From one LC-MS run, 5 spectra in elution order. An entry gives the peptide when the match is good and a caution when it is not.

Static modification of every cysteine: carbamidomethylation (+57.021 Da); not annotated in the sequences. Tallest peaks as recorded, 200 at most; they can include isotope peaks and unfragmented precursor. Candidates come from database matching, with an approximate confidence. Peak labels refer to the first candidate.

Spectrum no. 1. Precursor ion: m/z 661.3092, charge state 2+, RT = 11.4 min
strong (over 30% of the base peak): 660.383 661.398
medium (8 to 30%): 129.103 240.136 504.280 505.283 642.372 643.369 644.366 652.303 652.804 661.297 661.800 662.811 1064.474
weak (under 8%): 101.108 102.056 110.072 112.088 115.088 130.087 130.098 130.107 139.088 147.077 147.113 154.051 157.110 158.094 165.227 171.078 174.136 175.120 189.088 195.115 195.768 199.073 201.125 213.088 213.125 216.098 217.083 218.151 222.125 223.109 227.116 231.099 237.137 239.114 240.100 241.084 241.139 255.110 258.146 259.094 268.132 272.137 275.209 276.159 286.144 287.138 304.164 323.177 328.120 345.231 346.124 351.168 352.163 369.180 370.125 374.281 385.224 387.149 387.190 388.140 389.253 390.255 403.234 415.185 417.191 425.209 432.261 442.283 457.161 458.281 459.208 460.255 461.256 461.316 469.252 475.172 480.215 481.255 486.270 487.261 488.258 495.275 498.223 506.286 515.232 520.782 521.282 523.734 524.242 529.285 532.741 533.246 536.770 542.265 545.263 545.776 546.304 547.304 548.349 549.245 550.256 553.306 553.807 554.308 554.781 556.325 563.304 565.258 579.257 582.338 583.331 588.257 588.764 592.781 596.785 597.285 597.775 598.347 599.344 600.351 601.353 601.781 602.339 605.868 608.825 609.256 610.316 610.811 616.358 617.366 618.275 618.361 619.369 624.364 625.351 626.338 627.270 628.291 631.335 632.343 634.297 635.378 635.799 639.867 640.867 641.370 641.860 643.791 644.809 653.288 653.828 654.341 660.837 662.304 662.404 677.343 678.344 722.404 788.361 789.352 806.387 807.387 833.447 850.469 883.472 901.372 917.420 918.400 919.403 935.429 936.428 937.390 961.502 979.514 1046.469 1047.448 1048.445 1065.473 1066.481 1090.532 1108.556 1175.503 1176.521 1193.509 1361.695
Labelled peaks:
| m/z | ion |
|---|---|
| 147.113 | y1 |
| 276.159 | y2 |
| 432.261 | y3 |
| 546.304 | y4 |
| 677.343 | y5 |
| 806.387 | y6 |
| 935.429 | y7 |
| 1064.474 | y8 |
| 532.741 | y8^2 |
| 596.785 | y9^2 |
| 258.146 | b2 |
| 387.190 | b3 |
| 1046.469 | b8 |
| 523.734 | b8^2 |
| 1175.503 | b9 |
| 588.257 | b9^2 |
| 129.103 | y1-18 |
| 130.087 | y1-17 |
| 789.352 | y6-17 |
| 917.420 | y7-18 |
| 918.400 | y7-17 |
| 459.208 | y7-18^2 |
| 1047.448 | y8-17 |
| 240.136 | b2-18 |
| 369.180 | b3-18 |
| 498.223 | b4-18 |
| 627.270 | b5-18 |
| 579.257 | b9-18^2 |
| 102.056 | a1 |
| 652.303 | prec-18^2 |
| 370.125 | internal EEE-18 |
| 388.140 | internal EEE |
| 101.108 | immonium K |
| 112.088 | immonium R-17 |
| 130.107 | y1-18+i |
| 241.139 | b2-18+i |
| 533.246 | y8^2+i |
| 547.304 | y4+i |
| 588.764 | b9^2+i |
| 597.285 | y9^2+i |
| 652.804 | prec-18^2+i |
| 678.344 | y5+i |
| 807.387 | y6+i |
| 919.403 | y7-17+i |
| 936.428 | y7+i |
| 1048.445 | y8-17+i |
| 1065.473 | y8+i |
| 1066.481 | y8+2i |
Proposed peptides: {"EKEEEMNREK": "99%"}
Cleavages seen: 9 of 9
Stretches of unproven order: none

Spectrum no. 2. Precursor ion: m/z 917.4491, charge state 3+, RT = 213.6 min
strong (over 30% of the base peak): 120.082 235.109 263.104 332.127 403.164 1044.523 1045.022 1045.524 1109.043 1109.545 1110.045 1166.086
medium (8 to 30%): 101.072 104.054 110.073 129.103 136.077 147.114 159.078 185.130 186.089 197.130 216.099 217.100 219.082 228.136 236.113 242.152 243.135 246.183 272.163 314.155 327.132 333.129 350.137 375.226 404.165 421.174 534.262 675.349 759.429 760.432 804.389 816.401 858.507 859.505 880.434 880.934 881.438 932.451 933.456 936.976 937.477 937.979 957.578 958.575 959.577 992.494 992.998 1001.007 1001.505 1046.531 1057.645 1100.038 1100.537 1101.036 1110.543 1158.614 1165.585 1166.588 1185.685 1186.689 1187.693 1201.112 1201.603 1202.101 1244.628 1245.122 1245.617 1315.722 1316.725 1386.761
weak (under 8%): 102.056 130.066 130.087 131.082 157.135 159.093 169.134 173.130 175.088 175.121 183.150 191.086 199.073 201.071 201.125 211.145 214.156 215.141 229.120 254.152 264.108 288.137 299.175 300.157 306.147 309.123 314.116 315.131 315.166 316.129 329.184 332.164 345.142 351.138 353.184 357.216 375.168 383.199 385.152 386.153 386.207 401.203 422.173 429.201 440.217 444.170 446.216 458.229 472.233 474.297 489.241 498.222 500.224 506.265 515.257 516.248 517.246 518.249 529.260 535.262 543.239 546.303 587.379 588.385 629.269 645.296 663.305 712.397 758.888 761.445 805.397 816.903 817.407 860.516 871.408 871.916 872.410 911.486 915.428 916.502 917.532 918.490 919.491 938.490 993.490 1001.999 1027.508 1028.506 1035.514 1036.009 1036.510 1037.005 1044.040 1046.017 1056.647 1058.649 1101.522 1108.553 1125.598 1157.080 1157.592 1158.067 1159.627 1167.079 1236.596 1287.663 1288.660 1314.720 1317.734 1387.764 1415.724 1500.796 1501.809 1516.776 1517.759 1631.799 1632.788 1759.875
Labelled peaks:
| m/z | ion |
|---|---|
| 147.114 | y1 |
| 546.303 | y4 |
| 675.349 | y5 |
| 804.389 | y6 |
| 932.451 | y7 |
| 1158.614 | y9 |
| 1287.663 | y10 |
| 1415.724 | y11 |
| 1516.776 | y12 |
| 758.888 | y12^2 |
| 1631.799 | y13 |
| 816.401 | y13^2 |
| 880.434 | y14^2 |
| 936.976 | y15^2 |
| 1001.007 | y16^2 |
| 1044.523 | y17^2 |
| 1109.043 | y18^2 |
| 1165.585 | y19^2 |
| 1201.112 | y20^2 |
| 1244.628 | y21^2 |
| 263.104 | b2 |
| 350.137 | b3 |
| 421.174 | b4 |
| 534.262 | b5 |
| 663.305 | b6 |
| 129.103 | y1-18 |
| 130.087 | y1-17 |
| 915.428 | y7-17 |
| 871.916 | y14-17^2 |
| 992.494 | y16-17^2 |
| 1035.514 | y17-18^2 |
| 1036.009 | y17-17^2 |
| 1100.038 | y18-18^2 |
| 1100.537 | y18-17^2 |
| 1157.080 | y19-17^2 |
| 332.127 | b3-18 |
| 403.164 | b4-18 |
| 516.248 | b5-18 |
| 645.296 | b6-18 |
| 1101.522 | b10-18 |
| 235.109 | a2 |
| 506.265 | a5 |
| 131.082 | internal SA-28 |
| 157.135 | internal AL-28 |
| 159.078 | internal SA |
| 185.130 | internal AL |
| 214.156 | internal QL-28 |
| 215.141 | internal LE-28 |
| 216.099 | internal SQ |
| 242.152 | internal QL |
| 243.135 | internal LE |
| 254.152 | internal SAL-18 |
| 272.163 | internal SAL |
| 288.137 | internal FSA-18 |
| 306.147 | internal FSA |
| 327.132 | internal ESQ-18 |
| 329.184 | internal SQL |
| 345.142 | internal ESQ |
| 401.203 | internal SALE |
| 458.229 | internal LESQ |
| 101.072 | immonium Q |
| 102.056 | immonium E |
| 120.082 | immonium F |
| 236.113 | a2+i |
| 264.108 | b2+i |
| 333.129 | b3-18+i |
| 351.138 | b3+i |
| 404.165 | b4-18+i |
| 535.262 | b5+i |
| 805.397 | y6+i |
| 816.903 | y13^2+i |
| 817.407 | y13^2+2i |
| 872.410 | y14-17^2+i |
| 880.934 | y14^2+i |
| 881.438 | y14^2+2i |
| 933.456 | y7+i |
| 937.477 | y15^2+i |
| 937.979 | y15^2+2i |
| 992.998 | y16-17^2+i |
| 1001.505 | y16^2+i |
| 1001.999 | y16^2+2i |
| 1036.510 | y17-17^2+i |
| 1037.005 | y17-17^2+2i |
| 1045.022 | y17^2+i |
| 1045.524 | y17^2+2i |
| 1046.017 | y17^2+3i |
| 1101.036 | y18-17^2+i |
| 1109.545 | y18^2+i |
| 1110.045 | y18^2+2i |
| 1110.543 | y18^2+3i |
| 1159.627 | y9+i |
| 1166.086 | y19^2+i |
| 1166.588 | y19^2+2i |
| 1201.603 | y20^2+i |
| 1202.101 | y20^2+2i |
| 1245.122 | y21^2+i |
| 1245.617 | y21^2+2i |
| 1288.660 | y10+i |
Proposed peptides: {"DFSALESQLQDTQELLQEENRQ(deam)K": "70%", "DFSALESQLQDTQELLQEEN(deam)RQK": "30%"}
Probable second peptide in the scan: MSINAEEVVVGDLVEVK (2+), giving b2 219.082, y2 246.183, b3 332.164, y3 375.226, y4 474.297, b5 517.246, y5 587.379, y7 759.429, y11 1185.685, y12 1314.720

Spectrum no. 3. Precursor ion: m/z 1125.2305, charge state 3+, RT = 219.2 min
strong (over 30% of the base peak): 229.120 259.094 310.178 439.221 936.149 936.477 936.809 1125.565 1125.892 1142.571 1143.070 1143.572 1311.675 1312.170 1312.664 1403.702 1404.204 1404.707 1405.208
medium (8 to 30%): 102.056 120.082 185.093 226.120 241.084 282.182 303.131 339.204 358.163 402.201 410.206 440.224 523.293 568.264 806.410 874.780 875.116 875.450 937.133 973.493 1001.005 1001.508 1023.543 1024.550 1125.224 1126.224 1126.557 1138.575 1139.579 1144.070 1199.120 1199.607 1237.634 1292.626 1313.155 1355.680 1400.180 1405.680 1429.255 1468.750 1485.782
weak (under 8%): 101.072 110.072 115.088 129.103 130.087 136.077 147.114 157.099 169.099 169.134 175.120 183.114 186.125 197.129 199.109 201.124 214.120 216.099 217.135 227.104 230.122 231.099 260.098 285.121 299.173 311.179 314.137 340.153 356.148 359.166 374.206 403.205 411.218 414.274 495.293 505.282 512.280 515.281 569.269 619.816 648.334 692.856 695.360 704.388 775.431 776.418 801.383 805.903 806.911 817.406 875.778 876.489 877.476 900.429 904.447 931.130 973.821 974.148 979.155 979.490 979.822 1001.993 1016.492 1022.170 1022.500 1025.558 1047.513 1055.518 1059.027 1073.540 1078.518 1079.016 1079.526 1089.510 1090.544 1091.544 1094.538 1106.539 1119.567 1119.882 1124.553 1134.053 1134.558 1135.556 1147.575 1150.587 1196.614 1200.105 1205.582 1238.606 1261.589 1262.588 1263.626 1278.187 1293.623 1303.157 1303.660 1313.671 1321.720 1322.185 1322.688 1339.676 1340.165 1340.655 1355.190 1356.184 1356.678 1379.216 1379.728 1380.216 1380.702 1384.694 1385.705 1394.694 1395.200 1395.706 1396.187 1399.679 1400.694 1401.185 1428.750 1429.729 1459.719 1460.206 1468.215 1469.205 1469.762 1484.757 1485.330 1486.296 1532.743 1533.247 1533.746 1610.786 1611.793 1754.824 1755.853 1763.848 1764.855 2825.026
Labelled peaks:
| m/z | ion |
|---|---|
| 147.114 | y1 |
| 704.388 | y5 |
| 775.431 | y6 |
| 876.489 | y7 |
| 1023.543 | y8 |
| 512.280 | y8^2 |
| 1138.575 | y9 |
| 1237.634 | y10 |
| 1384.694 | y11 |
| 692.856 | y11^2 |
| 1610.786 | y13 |
| 805.903 | y13^2 |
| 1001.005 | y16^2 |
| 1142.571 | y19^2 |
| 1199.120 | y20^2 |
| 1311.675 | y22^2 |
| 1355.190 | y23^2 |
| 1403.702 | y24^2 |
| 1468.215 | y25^2 |
| 1532.743 | y26^2 |
| 1022.170 | y26^3 |
| 310.178 | b3 |
| 439.221 | b4 |
| 568.264 | b5 |
| 1090.544 | b10 |
| 1763.848 | b16 |
| 1399.679 | b25^2 |
| 129.103 | y1-18 |
| 130.087 | y1-17 |
| 1134.053 | y19-17^2 |
| 1303.157 | y22-17^2 |
| 1394.694 | y24-18^2 |
| 1395.200 | y24-17^2 |
| 1459.719 | y25-17^2 |
| 1073.540 | b10-17 |
| 1355.680 | b13-18 |
| 183.114 | a2 |
| 282.182 | a3 |
| 1119.567 | prec-17^3 |
| 1125.224 | prec^3 |
| 157.099 | internal PS-28 |
| 169.099 | internal PA |
| 185.093 | internal PS |
| 199.109 | internal EP-28 |
| 201.124 | internal VE-28 |
| 226.120 | internal PQ |
| 227.104 | internal EP |
| 229.120 | internal VE |
| 231.099 | internal EE-28 |
| 241.084 | internal EE-18 |
| 259.094 | internal EE |
| 314.137 | internal EPS |
| 339.204 | internal PQL |
| 340.153 | internal VEE-18 |
| 356.148 | internal EEP |
| 358.163 | internal VEE |
| 410.206 | internal PSPQ |
| 440.224 | internal PADR |
| 523.293 | internal PSPQL |
| 101.072 | immonium Q |
| 102.056 | immonium E |
| 120.082 | immonium F |
| 230.122 | internal VE+i |
| 260.098 | internal EE+i |
| 311.179 | b3+i |
| 359.166 | internal VEE+i |
| 569.269 | b5+i |
| 806.410 | y13^2+i |
| 806.911 | y13^2+2i |
| 1001.508 | y16^2+i |
| 1022.500 | y26^3+i |
| 1024.550 | y8+i |
| 1025.558 | y8+2i |
| 1091.544 | b10+i |
| 1125.565 | prec^3+i |
| 1125.892 | prec^3+2i |
| 1126.224 | prec^3+3i |
| 1134.558 | y19-17^2+i |
| 1139.579 | y9+i |
| 1143.070 | y19^2+i |
| 1143.572 | y19^2+2i |
| 1144.070 | y19^2+3i |
| 1303.660 | y22-17^2+i |
| 1312.170 | y22^2+i |
| 1312.664 | y22^2+2i |
| 1313.155 | y22^2+3i |
| 1356.678 | b13-18+i |
| 1385.705 | y11+i |
| 1395.706 | y24-17^2+i |
| 1400.180 | b25^2+i |
| 1400.694 | b25^2+2i |
| 1401.185 | b25^2+3i |
| 1404.204 | y24^2+i |
| 1404.707 | y24^2+2i |
| 1405.208 | y24^2+3i |
| 1533.247 | y26^2+i |
| 1533.746 | y26^2+2i |
| 1611.793 | y13+i |
| 1764.855 | b16+i |
Proposed peptides: {"(pyro)-QVVEEPSPQLPADRFSPEFVDFTAQCLRK": "99%"}
Cleavages seen: 18 of 28
Stretches of unproven order: Q1-V3, P8-Q9, P11-D13, R14-S16, P17-E18, C26-R28

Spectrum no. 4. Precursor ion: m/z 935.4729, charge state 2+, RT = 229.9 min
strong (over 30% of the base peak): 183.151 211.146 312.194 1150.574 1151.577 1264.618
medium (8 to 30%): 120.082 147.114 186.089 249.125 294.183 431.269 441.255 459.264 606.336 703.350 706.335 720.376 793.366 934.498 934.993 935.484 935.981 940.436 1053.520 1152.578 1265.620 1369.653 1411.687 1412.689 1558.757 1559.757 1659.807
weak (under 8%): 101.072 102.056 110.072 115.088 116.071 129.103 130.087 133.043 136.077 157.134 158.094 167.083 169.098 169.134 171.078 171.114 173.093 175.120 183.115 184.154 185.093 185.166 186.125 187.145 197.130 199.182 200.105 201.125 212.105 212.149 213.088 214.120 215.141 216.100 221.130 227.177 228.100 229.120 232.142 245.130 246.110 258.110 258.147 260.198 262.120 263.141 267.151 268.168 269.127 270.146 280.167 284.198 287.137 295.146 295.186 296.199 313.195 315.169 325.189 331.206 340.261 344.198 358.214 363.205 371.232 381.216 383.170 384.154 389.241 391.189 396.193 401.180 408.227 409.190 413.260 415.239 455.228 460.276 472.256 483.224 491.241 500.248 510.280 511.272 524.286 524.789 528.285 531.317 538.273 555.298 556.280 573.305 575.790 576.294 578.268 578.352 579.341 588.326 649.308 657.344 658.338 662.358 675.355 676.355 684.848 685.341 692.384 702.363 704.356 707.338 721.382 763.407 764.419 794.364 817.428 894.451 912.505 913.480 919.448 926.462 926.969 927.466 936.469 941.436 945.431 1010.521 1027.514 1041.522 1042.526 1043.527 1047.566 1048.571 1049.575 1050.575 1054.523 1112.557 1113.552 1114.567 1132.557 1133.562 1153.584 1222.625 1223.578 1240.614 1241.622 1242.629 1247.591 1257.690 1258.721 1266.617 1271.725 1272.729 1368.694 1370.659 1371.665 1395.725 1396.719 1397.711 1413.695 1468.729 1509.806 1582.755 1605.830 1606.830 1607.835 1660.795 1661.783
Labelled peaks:
| m/z | ion |
|---|---|
| 175.120 | y1 |
| 232.142 | y2 |
| 491.241 | y4 |
| 649.308 | y6 |
| 706.335 | y7 |
| 793.366 | y8 |
| 940.436 | y9 |
| 1053.520 | y10 |
| 1150.574 | y11 |
| 575.790 | y11^2 |
| 1264.618 | y12 |
| 1411.687 | y13 |
| 1558.757 | y14 |
| 1659.807 | y15 |
| 211.146 | b2 |
| 312.194 | b3 |
| 459.264 | b4 |
| 606.336 | b5 |
| 720.376 | b6 |
| 817.428 | b7 |
| 158.094 | y1-17 |
| 1132.557 | y11-18 |
| 1247.591 | y12-17 |
| 294.183 | b3-18 |
| 441.255 | b4-18 |
| 588.326 | b5-18 |
| 702.363 | b6-18 |
| 703.350 | b6-17 |
| 912.505 | b8-18 |
| 913.480 | b8-17 |
| 183.151 | a2 |
| 284.198 | a3 |
| 431.269 | a4 |
| 692.384 | a6 |
| 926.462 | prec-18^2 |
| 926.969 | prec-17^2 |
| 187.145 | internal LT-28 |
| 197.130 | internal LT-18 |
| 212.105 | internal NP |
| 215.141 | internal LT |
| 216.100 | internal SGA |
| 221.130 | internal TF-28 |
| 249.125 | internal TF |
| 262.120 | internal FN |
| 267.151 | internal FF-28 |
| 295.146 | internal FF |
| 325.189 | internal NPL |
| 358.214 | internal PLF |
| 396.193 | internal TFF |
| 409.190 | internal FFN |
| 472.256 | internal FNPL |
| 573.305 | internal PLFSGA |
| 120.082 | immonium F |
| 133.043 | immonium C(cam) |
| 184.154 | a2+i |
| 212.149 | b2+i |
| 295.186 | b3-18+i |
| 313.195 | b3+i |
| 576.294 | y11^2+i |
| 704.356 | b6-17+i |
| 707.338 | y7+i |
| 721.382 | b6+i |
| 794.364 | y8+i |
| 927.466 | prec-17^2+i |
| 941.436 | y9+i |
| 1054.523 | y10+i |
| 1133.562 | y11-18+i |
| 1151.577 | y11+i |
| 1152.578 | y11+2i |
| 1153.584 | y11+3i |
| 1265.620 | y12+i |
| 1266.617 | y12+2i |
| 1412.689 | y13+i |
| 1413.695 | y13+2i |
| 1559.757 | y14+i |
Proposed peptides: {"PLTFFNPLFSGASCVGR": "99%"}
Cleavages seen: 13 of 16
Stretches of unproven order: P1-L2, A12-S13, C14-V15

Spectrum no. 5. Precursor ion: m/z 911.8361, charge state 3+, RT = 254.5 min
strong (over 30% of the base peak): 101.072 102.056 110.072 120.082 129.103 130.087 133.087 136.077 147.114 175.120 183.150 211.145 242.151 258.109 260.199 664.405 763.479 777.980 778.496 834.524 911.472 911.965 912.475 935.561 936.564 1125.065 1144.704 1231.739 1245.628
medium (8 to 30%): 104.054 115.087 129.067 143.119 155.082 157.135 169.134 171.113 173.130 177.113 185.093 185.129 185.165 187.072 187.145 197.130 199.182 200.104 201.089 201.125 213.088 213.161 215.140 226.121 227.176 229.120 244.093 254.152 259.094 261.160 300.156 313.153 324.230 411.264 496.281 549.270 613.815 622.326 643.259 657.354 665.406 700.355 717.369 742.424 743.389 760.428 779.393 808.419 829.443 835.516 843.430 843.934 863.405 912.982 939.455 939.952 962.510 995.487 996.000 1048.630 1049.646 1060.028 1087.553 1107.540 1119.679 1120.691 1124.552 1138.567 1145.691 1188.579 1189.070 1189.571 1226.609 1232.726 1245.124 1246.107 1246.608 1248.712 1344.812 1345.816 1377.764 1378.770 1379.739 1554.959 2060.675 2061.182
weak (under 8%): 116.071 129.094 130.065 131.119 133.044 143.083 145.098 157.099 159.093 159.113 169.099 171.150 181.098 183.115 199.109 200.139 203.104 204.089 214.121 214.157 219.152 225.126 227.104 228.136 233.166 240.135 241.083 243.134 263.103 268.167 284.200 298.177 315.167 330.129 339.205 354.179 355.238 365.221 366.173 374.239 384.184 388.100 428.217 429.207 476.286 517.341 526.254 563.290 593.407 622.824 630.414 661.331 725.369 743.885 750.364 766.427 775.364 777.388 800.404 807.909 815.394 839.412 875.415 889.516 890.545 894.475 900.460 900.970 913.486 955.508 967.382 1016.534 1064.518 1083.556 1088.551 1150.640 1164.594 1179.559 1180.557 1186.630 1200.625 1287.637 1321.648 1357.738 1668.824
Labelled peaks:
| m/z | ion |
|---|---|
| 147.114 | y1 |
| 260.199 | y2 |
| 187.145 | y3^2 |
| 664.405 | y6 |
| 763.479 | y7 |
| 834.524 | y8 |
| 935.561 | y9 |
| 1048.630 | y10 |
| 1119.679 | y11 |
| 1248.712 | y12 |
| 1377.764 | y13 |
| 549.270 | b4 |
| 1186.630 | b11 |
| 622.326 | b12^2 |
| 743.389 | b14^2 |
| 807.909 | b15^2 |
| 843.430 | b16^2 |
| 129.103 | y1-18 |
| 130.087 | y1-17 |
| 894.475 | y18-17^2 |
| 240.135 | b2-17 |
| 1226.609 | b12-17 |
| 613.815 | b12-17^2 |
| 1668.824 | b16-17 |
| 101.072 | a1 |
| 200.104 | internal AAG |
| 228.136 | internal AVG |
| 242.151 | internal AGI |
| 258.109 | internal DAA |
| 268.167 | internal PLG |
| 284.200 | internal LGL |
| 300.156 | internal LDA |
| 315.167 | internal AVGS |
| 330.129 | internal EEA |
| 496.281 | internal PLGLD |
| 102.056 | immonium E |
| 120.082 | immonium F |
| 136.077 | immonium Y |
| 622.824 | b12^2+i |
| 665.406 | y6+i |
| 743.885 | b14^2+i |
| 843.934 | b16^2+i |
| 936.564 | y9+i |
| 1120.691 | y11+i |
| 1378.770 | y13+i |
Proposed peptides: {"QKYEPLGLDAAGIEEAITAVGSFILK": "99%"}
Cleavages seen: 14 of 25
Stretches of unproven order: Q1-E4, P5-A11, G21-F23

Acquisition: Sample origin: Homo sapiens. Recorded for this sample: material: cell line; strain: IOSE397. For digestion, trypsin was used. Acquired with HCD fragmentation.